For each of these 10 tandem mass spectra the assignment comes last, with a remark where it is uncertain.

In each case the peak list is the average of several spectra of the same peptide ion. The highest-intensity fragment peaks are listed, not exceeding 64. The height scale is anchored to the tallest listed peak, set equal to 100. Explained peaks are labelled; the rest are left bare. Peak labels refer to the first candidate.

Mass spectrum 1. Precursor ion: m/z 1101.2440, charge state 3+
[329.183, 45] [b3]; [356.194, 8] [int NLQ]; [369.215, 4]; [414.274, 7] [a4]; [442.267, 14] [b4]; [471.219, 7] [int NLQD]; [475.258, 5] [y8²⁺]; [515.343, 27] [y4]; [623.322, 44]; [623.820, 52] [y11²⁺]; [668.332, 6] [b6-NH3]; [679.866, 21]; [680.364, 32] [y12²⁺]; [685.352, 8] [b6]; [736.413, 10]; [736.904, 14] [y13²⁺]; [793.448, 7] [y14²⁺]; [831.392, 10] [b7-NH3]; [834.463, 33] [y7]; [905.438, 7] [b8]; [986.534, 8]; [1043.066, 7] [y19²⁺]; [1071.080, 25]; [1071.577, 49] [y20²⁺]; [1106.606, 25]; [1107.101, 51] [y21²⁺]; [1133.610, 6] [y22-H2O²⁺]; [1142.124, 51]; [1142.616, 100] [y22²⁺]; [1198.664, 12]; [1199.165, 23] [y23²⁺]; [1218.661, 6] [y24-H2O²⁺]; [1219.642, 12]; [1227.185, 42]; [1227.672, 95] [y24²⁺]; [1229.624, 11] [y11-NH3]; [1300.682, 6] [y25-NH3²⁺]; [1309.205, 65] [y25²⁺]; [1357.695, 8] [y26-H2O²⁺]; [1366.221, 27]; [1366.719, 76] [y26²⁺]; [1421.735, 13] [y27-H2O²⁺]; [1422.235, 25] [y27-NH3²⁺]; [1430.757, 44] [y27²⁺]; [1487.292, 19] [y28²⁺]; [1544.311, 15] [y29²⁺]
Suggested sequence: TLNLQDYGIAAGNSANLIILPAEN(deam)GFDALRR (prob. 99%)
Formula: C145H233N41O47
Bond coverage: 18 of 30
Order not fixed by the main ion series: T1-L2, N13-L17, P21-E23, G25-D27, A28-R31

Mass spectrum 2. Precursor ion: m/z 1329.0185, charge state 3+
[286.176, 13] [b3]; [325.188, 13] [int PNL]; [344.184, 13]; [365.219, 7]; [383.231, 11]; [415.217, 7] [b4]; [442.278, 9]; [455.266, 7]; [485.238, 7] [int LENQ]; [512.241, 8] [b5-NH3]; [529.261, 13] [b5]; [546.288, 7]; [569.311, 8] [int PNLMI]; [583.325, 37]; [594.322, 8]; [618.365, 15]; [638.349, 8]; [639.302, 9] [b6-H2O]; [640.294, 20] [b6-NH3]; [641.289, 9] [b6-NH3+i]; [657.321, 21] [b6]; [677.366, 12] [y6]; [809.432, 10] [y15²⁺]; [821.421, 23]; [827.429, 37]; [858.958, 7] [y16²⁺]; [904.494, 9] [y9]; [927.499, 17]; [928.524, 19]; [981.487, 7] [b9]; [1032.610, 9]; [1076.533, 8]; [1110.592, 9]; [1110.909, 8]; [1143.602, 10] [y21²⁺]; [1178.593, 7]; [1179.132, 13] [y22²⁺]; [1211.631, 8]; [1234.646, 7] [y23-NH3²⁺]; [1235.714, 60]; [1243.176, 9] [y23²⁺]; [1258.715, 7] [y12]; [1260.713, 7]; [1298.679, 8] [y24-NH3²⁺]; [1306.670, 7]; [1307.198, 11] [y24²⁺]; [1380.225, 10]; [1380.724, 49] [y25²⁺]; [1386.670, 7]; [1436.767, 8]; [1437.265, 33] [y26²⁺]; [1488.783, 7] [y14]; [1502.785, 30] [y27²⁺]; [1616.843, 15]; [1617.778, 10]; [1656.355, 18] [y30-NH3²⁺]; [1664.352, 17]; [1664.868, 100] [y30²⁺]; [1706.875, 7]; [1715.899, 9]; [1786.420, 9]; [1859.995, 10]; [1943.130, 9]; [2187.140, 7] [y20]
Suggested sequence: TALENQPNLMIFQQAVEDLIVEN(deam)DRVVGAVTQMGLK (prob. 99%)
Formula: C173H286N46O57S2
Bond coverage: 18 of 35
Order not fixed by the main ion series: T1-L3, P7-L9, E17-I20, N23-D24, R25-V27, G28-V30, T31-K36

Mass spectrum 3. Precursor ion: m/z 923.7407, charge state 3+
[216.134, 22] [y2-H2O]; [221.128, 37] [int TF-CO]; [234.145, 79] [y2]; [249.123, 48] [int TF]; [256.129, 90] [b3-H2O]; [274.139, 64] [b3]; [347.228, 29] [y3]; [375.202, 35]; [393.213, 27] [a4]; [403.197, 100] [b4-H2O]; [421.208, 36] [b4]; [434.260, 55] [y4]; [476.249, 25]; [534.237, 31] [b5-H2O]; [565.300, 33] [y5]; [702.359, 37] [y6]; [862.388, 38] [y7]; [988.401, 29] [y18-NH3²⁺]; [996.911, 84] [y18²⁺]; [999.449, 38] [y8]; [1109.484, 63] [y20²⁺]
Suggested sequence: TATFMPKPMFGDNGSGMHC(cam)HMSLSK (prob. 90%)
Formula: C117H181N33O35S5
Bond coverage: 11 of 24
Order not fixed by the main ion series: T1-T3, P6-K7, P8-M17, S24-K25

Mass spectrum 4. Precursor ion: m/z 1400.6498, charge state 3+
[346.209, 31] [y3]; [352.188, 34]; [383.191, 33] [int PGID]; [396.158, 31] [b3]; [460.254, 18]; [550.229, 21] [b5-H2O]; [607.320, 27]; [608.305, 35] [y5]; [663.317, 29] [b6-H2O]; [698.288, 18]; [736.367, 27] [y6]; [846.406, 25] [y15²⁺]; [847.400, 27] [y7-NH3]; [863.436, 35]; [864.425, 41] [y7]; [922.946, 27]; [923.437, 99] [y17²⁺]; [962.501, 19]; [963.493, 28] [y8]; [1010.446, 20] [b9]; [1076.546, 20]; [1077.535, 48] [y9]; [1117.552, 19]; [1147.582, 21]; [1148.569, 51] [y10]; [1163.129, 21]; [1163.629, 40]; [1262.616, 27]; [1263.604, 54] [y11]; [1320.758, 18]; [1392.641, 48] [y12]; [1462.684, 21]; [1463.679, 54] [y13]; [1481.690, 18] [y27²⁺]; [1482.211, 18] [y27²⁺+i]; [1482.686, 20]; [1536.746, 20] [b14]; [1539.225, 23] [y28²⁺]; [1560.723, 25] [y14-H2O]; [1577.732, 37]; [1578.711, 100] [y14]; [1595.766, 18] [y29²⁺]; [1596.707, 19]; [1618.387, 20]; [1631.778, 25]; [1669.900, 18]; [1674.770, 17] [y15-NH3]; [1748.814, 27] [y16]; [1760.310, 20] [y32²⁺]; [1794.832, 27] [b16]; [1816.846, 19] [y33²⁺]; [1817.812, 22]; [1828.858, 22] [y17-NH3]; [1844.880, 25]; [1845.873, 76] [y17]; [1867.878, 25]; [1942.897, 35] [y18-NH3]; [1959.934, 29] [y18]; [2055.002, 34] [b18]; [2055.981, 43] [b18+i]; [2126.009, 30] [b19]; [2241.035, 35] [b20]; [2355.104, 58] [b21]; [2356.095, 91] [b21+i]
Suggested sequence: TMYATLEEAIDAAREEFLADNPGIDAEN(deam)ANVQQFN(deam)AQK (prob. 90%)
Formula: C180H275N47O67S
Bond coverage: 25 of 37
Order not fixed by the main ion series: T1-Y3, A4-T5, E7-A9, A12-R14, F17-L18, F34-N35, A36-K38

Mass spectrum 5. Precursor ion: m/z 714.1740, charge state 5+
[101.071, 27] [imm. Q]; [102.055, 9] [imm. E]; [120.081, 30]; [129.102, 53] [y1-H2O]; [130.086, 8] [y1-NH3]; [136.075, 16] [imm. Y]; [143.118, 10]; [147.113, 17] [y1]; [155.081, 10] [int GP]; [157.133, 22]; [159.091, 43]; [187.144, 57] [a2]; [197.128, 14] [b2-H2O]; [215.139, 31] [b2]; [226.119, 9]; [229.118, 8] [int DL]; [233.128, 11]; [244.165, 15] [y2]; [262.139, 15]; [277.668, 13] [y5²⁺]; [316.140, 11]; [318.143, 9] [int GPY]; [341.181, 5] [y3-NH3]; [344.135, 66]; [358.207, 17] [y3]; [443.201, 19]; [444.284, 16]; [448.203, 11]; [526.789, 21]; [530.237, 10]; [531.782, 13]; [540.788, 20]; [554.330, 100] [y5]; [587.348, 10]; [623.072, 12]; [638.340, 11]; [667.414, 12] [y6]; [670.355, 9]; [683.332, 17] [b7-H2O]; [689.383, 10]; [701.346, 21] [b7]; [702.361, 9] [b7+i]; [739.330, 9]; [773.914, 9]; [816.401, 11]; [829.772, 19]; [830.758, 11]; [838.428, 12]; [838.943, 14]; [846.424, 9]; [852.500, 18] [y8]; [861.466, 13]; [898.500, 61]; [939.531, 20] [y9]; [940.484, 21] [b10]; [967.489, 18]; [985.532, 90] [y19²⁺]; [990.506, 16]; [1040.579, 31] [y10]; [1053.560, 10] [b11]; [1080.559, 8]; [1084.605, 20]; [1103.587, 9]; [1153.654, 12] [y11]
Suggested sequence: TIATENAPAAIGPYVQGVDLGN(deam)M(ox)IITSGQIPVNPK (prob. 90%)
Formula: C157H256N40O52S
Bond coverage: 14 of 34
Order not fixed by the main ion series: T1-I2, A3-A7, P8-A10, G12-Q16, G17-I24, G28-Q29, P31-V32

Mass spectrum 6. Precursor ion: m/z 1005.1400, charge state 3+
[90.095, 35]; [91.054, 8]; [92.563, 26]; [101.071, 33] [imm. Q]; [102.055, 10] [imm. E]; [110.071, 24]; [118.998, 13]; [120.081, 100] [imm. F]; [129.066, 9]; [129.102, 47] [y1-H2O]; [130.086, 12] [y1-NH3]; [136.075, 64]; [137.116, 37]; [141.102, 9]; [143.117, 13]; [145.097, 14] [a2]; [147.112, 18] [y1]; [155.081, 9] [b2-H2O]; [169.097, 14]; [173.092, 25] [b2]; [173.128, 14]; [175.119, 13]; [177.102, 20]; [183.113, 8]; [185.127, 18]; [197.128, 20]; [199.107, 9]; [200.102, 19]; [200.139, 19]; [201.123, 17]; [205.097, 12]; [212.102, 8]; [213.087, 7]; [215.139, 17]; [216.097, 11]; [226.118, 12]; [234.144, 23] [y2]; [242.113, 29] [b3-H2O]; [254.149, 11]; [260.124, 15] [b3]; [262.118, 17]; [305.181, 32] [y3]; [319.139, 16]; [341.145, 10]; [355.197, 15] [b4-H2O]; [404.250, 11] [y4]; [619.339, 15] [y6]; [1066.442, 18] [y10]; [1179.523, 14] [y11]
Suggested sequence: TASLAQEGATSSAVGFN(deam)IQLNDCDTNVASK (prob. 90%)
Formula: C124H201N35O50S
Bond coverage: 9 of 29
Order not fixed by the main ion series: T1-A2, L4-Q19, N21-D24, T25-N26

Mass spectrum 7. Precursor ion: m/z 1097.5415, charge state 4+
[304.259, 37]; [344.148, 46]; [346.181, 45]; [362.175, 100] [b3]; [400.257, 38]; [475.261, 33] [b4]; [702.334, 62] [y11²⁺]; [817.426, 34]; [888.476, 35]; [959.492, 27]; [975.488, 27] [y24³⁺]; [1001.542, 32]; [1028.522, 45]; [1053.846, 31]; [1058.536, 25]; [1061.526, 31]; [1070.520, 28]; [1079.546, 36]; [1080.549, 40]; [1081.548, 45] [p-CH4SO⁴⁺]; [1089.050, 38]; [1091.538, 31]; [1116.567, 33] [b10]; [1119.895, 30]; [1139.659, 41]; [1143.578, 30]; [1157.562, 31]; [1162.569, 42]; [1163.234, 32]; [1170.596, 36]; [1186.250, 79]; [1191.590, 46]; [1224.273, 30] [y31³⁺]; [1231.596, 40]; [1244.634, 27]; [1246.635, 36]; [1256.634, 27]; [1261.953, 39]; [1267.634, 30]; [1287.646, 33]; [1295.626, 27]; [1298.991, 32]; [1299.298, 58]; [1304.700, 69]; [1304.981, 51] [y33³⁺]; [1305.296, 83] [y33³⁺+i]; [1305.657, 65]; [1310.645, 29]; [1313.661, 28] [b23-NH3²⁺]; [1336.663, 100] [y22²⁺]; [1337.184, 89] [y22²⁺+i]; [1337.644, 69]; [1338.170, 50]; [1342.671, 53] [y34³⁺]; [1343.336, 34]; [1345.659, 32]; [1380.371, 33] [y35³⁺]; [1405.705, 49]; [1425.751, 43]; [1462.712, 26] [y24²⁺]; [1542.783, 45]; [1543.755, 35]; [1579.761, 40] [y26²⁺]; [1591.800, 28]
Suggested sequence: TM(ox)LLQNIAQSIAYN(deam)HPDC(cam)VLMVLLIDERPEEVTEMQR (prob. 85%) or something else (prob. 15%)
Formula: C188H308N50O62S4
Bond coverage: 9 of 36
Order not fixed by the main ion series: T1-M2, Q5-N6, I7-S10, A12-Y13, N14-H15, P16-D26, E27-R37

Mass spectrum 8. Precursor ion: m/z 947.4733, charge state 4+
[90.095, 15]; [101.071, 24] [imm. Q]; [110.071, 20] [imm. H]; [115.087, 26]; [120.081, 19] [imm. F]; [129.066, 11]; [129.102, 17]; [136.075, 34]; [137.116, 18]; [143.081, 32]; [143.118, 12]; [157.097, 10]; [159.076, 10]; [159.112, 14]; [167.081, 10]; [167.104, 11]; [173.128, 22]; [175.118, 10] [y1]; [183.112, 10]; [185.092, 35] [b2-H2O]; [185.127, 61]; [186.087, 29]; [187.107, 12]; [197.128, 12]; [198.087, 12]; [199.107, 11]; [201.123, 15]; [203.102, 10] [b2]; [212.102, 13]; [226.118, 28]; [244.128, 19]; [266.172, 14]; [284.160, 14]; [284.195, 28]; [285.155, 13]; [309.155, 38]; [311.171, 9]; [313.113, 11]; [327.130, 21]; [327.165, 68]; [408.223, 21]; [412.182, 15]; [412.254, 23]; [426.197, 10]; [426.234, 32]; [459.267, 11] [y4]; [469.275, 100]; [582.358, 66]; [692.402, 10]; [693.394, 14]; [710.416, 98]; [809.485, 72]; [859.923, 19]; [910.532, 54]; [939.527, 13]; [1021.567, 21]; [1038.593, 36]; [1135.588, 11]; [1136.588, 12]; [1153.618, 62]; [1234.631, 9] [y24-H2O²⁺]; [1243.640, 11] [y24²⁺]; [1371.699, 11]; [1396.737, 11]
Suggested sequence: TTTVN(deam)GGTVHFKGEVVNAAC(cam)AVDAGSVDQTVQLGQVR (prob. 40%) or TTTVNGGTVHFKGEVVN(deam)AAC(cam)AVDAGSVDQTVQLGQVR (prob. 20%) or something else (prob. 40%)
Positional isomers that this scan does not fully resolve.

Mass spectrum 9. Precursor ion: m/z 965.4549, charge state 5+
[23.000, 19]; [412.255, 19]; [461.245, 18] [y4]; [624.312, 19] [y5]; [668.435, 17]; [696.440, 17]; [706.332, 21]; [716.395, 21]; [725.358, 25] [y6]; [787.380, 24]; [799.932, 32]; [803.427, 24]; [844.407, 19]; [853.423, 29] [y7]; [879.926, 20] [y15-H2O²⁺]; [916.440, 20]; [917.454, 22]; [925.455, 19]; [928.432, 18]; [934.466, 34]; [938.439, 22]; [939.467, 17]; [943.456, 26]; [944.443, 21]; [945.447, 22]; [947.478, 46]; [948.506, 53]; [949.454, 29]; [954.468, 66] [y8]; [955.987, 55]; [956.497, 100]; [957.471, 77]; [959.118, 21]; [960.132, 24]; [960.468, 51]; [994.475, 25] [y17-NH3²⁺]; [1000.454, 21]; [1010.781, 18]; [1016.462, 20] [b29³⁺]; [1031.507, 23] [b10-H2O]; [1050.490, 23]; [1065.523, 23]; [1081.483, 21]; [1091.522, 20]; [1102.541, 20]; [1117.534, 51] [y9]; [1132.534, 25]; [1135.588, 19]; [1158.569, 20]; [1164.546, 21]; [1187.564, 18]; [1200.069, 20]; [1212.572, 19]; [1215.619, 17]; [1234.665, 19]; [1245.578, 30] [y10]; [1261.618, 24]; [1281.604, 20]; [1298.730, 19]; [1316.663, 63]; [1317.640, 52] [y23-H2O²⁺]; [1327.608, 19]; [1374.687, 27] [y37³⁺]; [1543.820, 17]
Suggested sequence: TDAQNTAAYIGN(deam)GDRAETYTGGLKYDANNIYLAAQYTQTYNATR (prob. 30%) or TDAQN(deam)TAAYIGNGDRAETYTGGLKYDANNIYLAAQYTQTYNATR (prob. 10%) or TDAQNTAAYIGNGDRAETYTGGLKYDANN(deam)IYLAAQYTQTYNATR (prob. 10%) or TDAQNTAAYIGNGDRAETYTGGLKYDAN(deam)NIYLAAQYTQTYNATR (prob. 10%) or something else (prob. 40%)
Positional isomers that this scan does not fully resolve.

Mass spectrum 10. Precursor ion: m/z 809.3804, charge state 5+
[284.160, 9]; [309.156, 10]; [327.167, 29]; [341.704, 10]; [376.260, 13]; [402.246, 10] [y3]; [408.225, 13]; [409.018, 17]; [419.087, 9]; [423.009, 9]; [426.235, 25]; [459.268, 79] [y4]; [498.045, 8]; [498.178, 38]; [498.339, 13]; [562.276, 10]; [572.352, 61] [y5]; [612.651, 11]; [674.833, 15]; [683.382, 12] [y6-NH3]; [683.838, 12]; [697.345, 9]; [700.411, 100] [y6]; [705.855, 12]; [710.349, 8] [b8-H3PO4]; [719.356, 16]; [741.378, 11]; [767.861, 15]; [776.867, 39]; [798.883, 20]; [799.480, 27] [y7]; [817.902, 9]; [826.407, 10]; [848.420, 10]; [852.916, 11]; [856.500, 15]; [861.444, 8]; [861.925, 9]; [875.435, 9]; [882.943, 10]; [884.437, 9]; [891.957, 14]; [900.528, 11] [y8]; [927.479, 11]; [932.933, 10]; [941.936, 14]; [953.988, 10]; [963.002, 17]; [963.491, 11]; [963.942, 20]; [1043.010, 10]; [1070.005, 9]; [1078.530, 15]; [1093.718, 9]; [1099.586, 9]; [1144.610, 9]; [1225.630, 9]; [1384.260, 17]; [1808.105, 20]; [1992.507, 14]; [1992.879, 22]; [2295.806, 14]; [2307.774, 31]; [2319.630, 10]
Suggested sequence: T(ph)PTTVNGGTVH(ph)FKGEVVNAAC(cam)AVDAGSVDQTVQLGQVR (prob. 50%) or TPTT(ph)VNGGTVH(ph)FKGEVVNAAC(cam)AVDAGSVDQTVQLGQVR (prob. 5%) or something else (prob. 45%)
Positional isomers that this scan does not fully resolve.

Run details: organism=Escherichia coli. Note that fragmentation was by HCD.